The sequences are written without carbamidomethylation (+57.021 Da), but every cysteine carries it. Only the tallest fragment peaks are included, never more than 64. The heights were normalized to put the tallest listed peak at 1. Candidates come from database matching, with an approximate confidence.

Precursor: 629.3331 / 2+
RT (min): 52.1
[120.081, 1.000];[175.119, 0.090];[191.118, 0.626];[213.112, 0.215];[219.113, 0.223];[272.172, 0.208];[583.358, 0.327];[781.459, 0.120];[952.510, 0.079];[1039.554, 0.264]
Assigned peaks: y1 = 175.119, y2 = 272.172, y5 = 583.358, y7 = 781.459, y11 = 1039.554, b2 = 219.113, a2 = 191.118, imm. F = 120.081
Putative peptide: AFSGGGPTPLTPR (almost certain, 99%)
Theoretical neutral mass: 1256.6513 Da
Precursor mass error: +0.2 ppm
Intensity explained: 91%
Stretches of unproven order: A1-F2, S3-G6, P7-T8, P9-T11

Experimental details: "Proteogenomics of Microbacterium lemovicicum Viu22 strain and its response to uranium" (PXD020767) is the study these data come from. The sample analysed here came from Microbacterium sp. LEw-1055. Sample details: strain: Viu22. Enzyme used for proteolysis: trypsin. Analysis was carried out on Q Exactive HF.